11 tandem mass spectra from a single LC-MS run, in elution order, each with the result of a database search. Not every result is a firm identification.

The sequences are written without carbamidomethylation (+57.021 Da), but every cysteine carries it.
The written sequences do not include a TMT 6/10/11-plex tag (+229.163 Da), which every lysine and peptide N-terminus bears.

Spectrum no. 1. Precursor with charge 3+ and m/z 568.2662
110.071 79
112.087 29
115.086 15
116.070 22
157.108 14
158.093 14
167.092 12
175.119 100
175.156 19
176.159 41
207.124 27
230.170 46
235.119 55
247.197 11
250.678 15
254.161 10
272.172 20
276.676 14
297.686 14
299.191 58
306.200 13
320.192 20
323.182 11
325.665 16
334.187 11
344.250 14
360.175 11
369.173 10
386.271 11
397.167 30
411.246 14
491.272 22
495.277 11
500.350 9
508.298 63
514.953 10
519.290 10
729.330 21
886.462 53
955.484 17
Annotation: 175.119 y1 +R | 411.246 y3 +HV | 508.298 y4 +P | 323.182 y5++ +H | 886.462 y8 +PSG | 397.167 b1 +S[Phospho] | 325.665 b3++ +PR | 157.108 y1-H2O | 158.093 y1-NH3 | 491.272 y4-NH3 | 955.484 y9-H3PO4 | 276.676 b3-H3PO4++ | 360.175 b4-H3PO4++ | 369.173 a1 | 207.124 internal HP-CO | 235.119 internal HP | 254.161 internal PR | 334.187 internal PHV | 110.071 imm H | 112.087 imm R-NH3 | 230.170 intact tag
First choice: S[Phospho]PRS[Phospho]PSGHPHVR, probability 0.98

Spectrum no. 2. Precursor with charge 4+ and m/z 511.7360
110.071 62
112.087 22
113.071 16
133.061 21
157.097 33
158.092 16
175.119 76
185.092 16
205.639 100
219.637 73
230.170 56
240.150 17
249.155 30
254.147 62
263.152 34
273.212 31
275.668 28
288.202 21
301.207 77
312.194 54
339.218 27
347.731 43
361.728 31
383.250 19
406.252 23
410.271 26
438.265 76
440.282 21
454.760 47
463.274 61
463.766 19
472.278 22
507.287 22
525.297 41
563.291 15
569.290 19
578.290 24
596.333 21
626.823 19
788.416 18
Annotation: 175.119 y1 +R | 288.202 y2 +I | 301.207 b1 +A | 438.265 b2 +H | 219.637 b2++ | 525.297 b3 +S | 263.152 b3++ | 596.333 b4 +A | 158.092 y1-NH3 | 507.287 b3-H2O | 254.147 b3-H2O++ | 273.212 a1 | 410.271 a2 | 110.071 imm H | 112.087 imm R-NH3 | 230.170 intact tag
First choice: AHSAPS[Phospho]S[Phospho]GTSSRPGSIR, probability 0.10 / AHSAPSS[Phospho]GTS[Phospho]SRPGSIR, probability 0.10 / AHSAPS[Phospho]SGTS[Phospho]SRPGSIR, probability 0.05 / AHSAPSS[Phospho]GTSSRPGS[Phospho]IR, probability 0.05 / none of these, probability 0.70
The peaks do not settle the modification site.

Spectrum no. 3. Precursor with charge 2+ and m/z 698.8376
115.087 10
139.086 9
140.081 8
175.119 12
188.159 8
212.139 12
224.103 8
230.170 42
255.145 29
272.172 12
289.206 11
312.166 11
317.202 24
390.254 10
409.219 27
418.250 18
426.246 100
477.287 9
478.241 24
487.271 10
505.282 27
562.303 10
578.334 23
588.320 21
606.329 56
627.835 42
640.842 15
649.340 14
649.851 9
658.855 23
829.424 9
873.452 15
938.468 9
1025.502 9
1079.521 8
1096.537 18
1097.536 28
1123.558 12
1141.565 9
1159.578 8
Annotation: 175.119 y1 +R | 272.172 y2 +P | 426.246 y4 +PG | 317.202 b1 +S | 418.250 b2 +T | 505.282 b3 +S | 606.329 b4 +T | 255.145 y2-NH3 | 312.166 y3-NH3 | 409.219 y4-NH3 | 487.271 b3-H2O | 588.320 b4-H2O | 873.452 b7-H3PO4 | 289.206 a1 | 390.254 a2 | 477.287 a3 | 578.334 a4 | 649.851 precursor-H3PO4++ | 230.170 intact tag
First choice: STSTPTS[Phospho]PGPR, probability 0.90 / STSTPT[Phospho]SPGPR, probability 0.10
The peaks do not settle the modification site.

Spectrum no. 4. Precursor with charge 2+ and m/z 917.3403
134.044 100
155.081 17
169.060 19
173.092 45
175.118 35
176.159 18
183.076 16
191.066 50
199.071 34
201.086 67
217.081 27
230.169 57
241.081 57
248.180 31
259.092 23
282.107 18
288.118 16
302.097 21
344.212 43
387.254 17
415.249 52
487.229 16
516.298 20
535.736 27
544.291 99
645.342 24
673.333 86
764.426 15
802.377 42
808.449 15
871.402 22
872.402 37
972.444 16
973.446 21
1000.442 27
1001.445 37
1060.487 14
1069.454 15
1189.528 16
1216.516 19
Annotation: 134.044 y1 +D | 191.066 y2 +G | 344.212 b1 +N | 415.249 b2 +A | 544.291 b3 +E | 673.333 b4 +E | 802.377 b5 +E | 302.097 y3-H2O | 871.402 b6-H3PO4 | 1000.442 b7-H3PO4 | 1216.516 b9-H3PO4 | 387.254 a2 | 516.298 a3 | 645.342 a4 | 173.092 internal AE-CO | 183.076 internal AE-H2O | 199.071 internal ES-H2O | 201.086 internal AE | 217.081 internal ES | 241.081 internal EE-H2O | 259.092 internal EE | 288.118 internal SEA | 230.169 intact tag
First choice: NAEEES[Phospho]ESEAEEGD, probability 0.80 / NAEEESES[Phospho]EAEEGD, probability 0.20
The peaks do not settle the modification site.

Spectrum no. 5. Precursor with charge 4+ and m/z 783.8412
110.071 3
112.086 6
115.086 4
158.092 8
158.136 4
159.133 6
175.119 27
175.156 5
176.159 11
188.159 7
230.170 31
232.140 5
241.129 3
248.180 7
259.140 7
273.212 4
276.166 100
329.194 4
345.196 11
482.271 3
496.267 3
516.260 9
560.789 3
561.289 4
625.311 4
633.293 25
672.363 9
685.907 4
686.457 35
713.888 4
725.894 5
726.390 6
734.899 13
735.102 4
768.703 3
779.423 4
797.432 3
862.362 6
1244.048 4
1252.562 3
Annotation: 175.119 y1 +R | 276.166 y2 +T | 633.293 y6 | 862.362 y9 +GGD | 345.196 b1 +D | 496.267 b4++ +CKE | 560.789 b5++ +E | 625.311 b6++ +E | 158.092 y1-NH3 | 259.140 y2-NH3 | 112.086 imm R-NH3 | 230.170 intact tag | 561.289 b5++ 13C
First choice: DCKEEENKS[Phospho]S[Phospho]SEGGDAGNDTR, probability 0.30 / DCKEEENKSS[Phospho]S[Phospho]EGGDAGNDTR, probability 0.30 / DCKEEENKS[Phospho]SS[Phospho]EGGDAGNDTR, probability 0.30
The peaks do not settle the modification site.

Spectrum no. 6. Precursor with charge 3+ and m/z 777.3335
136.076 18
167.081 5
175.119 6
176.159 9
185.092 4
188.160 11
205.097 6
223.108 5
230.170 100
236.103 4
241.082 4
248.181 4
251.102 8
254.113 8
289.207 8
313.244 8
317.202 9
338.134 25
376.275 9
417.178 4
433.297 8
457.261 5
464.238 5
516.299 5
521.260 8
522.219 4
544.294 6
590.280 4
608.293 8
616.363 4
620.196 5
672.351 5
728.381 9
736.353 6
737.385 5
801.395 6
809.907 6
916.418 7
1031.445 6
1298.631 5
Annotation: 620.196 y5 | 317.202 b1 +S | 464.238 b2 +M[Oxidation] | 521.260 b3 +G | 608.293 b4 +S | 736.353 b5 +Q | 1031.445 b15++ | 251.102 y2-H2O | 338.134 y3-H3PO4 | 522.219 y5-H3PO4 | 457.261 b3-CH4SO | 544.294 b4-CH4SO | 590.280 b4-H2O | 672.351 b5-CH4SO | 801.395 b6-CH4SO | 916.418 b7-CH4SO | 289.207 a1 | 616.363 internal SGNK | 136.076 imm Y | 230.170 intact tag
First choice: SM[Oxidation]GSQEDDSGNKPSS[Phospho]YS, probability 0.55 / SM[Oxidation]GSQEDDSGNKPS[Phospho]SYS, probability 0.25 / SM[Oxidation]GSQEDDSGNKPSSYS[Phospho], probability 0.10 / SM[Oxidation]GSQEDDS[Phospho]GNKPSSYS, probability 0.05
The peaks do not settle the modification site.

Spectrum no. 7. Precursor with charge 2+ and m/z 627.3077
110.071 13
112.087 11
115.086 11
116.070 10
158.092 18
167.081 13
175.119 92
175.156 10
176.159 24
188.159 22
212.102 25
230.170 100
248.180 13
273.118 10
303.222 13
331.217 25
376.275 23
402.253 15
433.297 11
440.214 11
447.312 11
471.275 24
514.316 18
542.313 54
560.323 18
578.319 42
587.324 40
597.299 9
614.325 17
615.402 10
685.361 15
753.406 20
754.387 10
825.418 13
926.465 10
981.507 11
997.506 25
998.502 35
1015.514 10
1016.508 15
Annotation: 175.119 y1 +R | 614.325 y5 | 685.361 y6 +A | 331.217 b1 +T | 402.253 b2 +A | 158.092 y1-NH3 | 273.118 y2-NH3 | 597.299 y5-NH3 | 754.387 y7-H3PO4 | 825.418 y8-H3PO4 | 471.275 b3-H3PO4 | 542.313 b4-H3PO4 | 753.406 b6-H3PO4 | 303.222 a1 | 578.319 precursor-H3PO4++ | 212.102 internal PN | 440.214 internal PNLD | 112.087 imm R-NH3 | 230.170 intact tag
First choice: TAS[Phospho]APNLDR, probability 0.99

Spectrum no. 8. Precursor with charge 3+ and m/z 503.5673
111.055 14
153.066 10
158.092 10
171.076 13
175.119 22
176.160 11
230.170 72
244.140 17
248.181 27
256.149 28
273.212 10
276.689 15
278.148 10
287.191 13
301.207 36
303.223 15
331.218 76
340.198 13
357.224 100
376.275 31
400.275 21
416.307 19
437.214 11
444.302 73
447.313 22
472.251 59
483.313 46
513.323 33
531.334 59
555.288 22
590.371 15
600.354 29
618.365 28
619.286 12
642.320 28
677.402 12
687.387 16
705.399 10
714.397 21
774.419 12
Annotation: 175.119 y1 +R | 331.218 b1 +T | 444.302 b2 +L | 531.334 b3 +S | 618.365 b4 +S | 705.399 b5 +S | 158.092 y1-NH3 | 244.140 y2-H3PO4 | 357.224 y3-H3PO4 | 472.251 y4-H3PO4 | 619.286 y5-H3PO4 | 513.323 b3-H2O | 600.354 b4-H2O | 687.387 b5-H2O | 774.419 b6-H2O | 303.223 a1 | 416.307 a2 | 590.371 a4 | 677.402 a5 | 230.170 intact tag
First choice: TLSSSSM[Oxidation]DLS[Phospho]R, probability 0.99

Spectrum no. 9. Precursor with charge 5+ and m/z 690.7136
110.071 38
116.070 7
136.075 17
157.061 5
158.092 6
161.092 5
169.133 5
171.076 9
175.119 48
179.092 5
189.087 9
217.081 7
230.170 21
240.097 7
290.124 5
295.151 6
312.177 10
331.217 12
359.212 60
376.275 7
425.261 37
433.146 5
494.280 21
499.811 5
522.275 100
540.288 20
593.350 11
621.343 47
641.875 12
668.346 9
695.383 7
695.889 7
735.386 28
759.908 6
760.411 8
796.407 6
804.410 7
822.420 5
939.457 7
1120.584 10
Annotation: 175.119 y1 +R | 312.177 y2 +H | 425.261 y3 +L | 540.288 y4 +D | 668.346 y5 +Q | 796.407 y6 +Q | 1120.584 y9 +PVQ | 695.383 y11++ +IR | 759.908 y12++ +E | 939.457 y15++ +DED | 359.212 b1 +E | 522.275 b2 +Y | 621.343 b3 +V | 735.386 b4 +N | 822.420 b5 +S | 158.092 y1-NH3 | 295.151 y2-NH3 | 804.410 b5-H2O | 331.217 a1 | 494.280 a2 | 593.350 a3 | 161.092 internal ST-CO | 171.076 internal ST-H2O | 189.087 internal ST | 217.081 internal ES | 110.071 imm H | 136.075 imm Y | 230.170 intact tag | 695.889 y11++ 13C | 760.411 y12++ 13C
First choice: EYVNSTS[Phospho]EESHDEDEIRPVQQQDLHR, probability 0.40 / EYVNSTSEES[Phospho]HDEDEIRPVQQQDLHR, probability 0.30 / EYVNST[Phospho]SEESHDEDEIRPVQQQDLHR, probability 0.25
The peaks do not settle the modification site.

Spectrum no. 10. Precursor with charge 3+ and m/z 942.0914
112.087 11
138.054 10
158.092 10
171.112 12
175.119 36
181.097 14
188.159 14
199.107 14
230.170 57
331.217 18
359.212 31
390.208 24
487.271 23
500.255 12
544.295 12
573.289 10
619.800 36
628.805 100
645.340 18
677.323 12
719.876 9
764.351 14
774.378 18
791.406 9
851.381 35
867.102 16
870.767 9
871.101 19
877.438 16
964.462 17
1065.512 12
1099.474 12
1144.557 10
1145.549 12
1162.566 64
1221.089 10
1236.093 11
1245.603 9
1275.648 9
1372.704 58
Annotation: 175.119 y1 +R | 390.208 y3 +NT | 677.323 y6 +SAE | 764.351 y7 +S | 851.381 y8 +S | 964.462 y9 +I | 1065.512 y10 +T | 1162.566 y11 +P | 1275.648 y12 +L | 1372.704 y13 +P | 359.212 b1 +E | 487.271 b2 +Q | 544.295 b3 +G | 645.340 b4 +T | 774.378 b5 +E | 158.092 y1-NH3 | 1144.557 y11-H2O | 1145.549 y11-NH3 | 500.255 b7-H3PO4++ | 331.217 a1 | 171.112 internal PT-CO | 181.097 internal PT-H2O | 199.107 internal PT | 573.289 internal PTISSS | 112.087 imm R-NH3 | 230.170 intact tag
First choice: EQGTES[Phospho]RSST[Phospho]PLPTISSSAENTR, probability 0.55 / EQGTES[Phospho]RSS[Phospho]TPLPTISSSAENTR, probability 0.15 / EQGTES[Phospho]RS[Phospho]STPLPTISSSAENTR, probability 0.15 / EQGTESRS[Phospho]ST[Phospho]PLPTISSSAENTR, probability 0.05
The peaks do not settle the modification site.

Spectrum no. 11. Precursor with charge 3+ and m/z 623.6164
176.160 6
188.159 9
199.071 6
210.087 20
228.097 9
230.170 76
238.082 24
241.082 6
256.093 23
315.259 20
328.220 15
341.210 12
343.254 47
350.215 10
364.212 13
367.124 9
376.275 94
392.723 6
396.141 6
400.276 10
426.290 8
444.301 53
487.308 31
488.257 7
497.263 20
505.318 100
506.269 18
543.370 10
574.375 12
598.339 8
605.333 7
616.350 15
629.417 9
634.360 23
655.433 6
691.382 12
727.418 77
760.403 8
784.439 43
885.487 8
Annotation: 376.275 y1 +K | 505.318 y2 +E | 634.360 y3 +E | 691.382 y4 +G | 343.254 b1 +L | 444.301 b2 +T | 543.370 b3 +V | 487.308 y2-H2O | 616.350 y3-H2O | 760.403 y5-H3PO4 | 426.290 b2-H2O | 727.418 b5-H3PO4 | 784.439 b6-H3PO4 | 315.259 a1 | 230.170 intact tag
First choice: LTVS[Phospho]DGES[Phospho]GEEK, probability 0.99

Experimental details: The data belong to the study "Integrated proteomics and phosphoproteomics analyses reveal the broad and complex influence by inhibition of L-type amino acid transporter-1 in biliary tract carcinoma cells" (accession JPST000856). Source organism: Homo sapiens. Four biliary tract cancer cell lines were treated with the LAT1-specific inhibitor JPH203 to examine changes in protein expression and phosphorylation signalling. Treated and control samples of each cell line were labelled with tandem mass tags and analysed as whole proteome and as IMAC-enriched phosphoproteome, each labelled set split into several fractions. Sample details: strain: KKU-100; material: biliary tract cancer cells; extract: IMAC phosphopeptide enrichment. The proteins were cleaved with trypsin. Analysis was carried out on Q Exactive.